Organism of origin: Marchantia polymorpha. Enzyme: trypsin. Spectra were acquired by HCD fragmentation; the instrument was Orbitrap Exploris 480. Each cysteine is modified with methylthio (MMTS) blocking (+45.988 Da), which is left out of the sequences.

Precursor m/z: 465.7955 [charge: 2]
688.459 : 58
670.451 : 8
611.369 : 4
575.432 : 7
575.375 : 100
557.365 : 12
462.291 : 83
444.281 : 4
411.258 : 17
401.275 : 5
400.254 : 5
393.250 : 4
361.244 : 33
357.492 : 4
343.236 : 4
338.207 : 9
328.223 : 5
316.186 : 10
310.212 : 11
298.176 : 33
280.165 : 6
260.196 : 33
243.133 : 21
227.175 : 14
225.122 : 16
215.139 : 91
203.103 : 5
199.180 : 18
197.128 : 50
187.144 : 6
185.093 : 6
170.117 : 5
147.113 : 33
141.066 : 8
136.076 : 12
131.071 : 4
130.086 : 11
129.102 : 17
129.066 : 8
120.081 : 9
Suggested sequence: ELILTTLK, 99%
PTMs: none
Chemical formula: C43H79N9O13
Theoretical neutral mass: 929.5797 Da
Share of listed intensity explained: 80%
Cleavages seen: 7 of 7
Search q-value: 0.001
Protein match: Cation-transporting ATPase (AXG93_1200s1680, A0A176WM28)
Position in protein: 817-824
Residues whose order the peaks leave open: none
Identified fragments: y1-H2O (129.102), y1-NH3 (130.086), y1 (147.113), int TT-H2O (185.093), int LI-CO (199.180), int TT (203.103), a2 (215.139), b2-H2O (225.122), int LI (227.175), b2 (243.133), y2 (260.196), int LTT-H2O (298.176), int LTT (316.186), a3 (328.223), b3-H2O (338.207), y3-H2O (343.236), y3 (361.244), y7²⁺ (401.275), y4-H2O (444.281), y4 (462.291), y5-H2O (557.365), y5 (575.375), y6-H2O (670.451), y6 (688.459)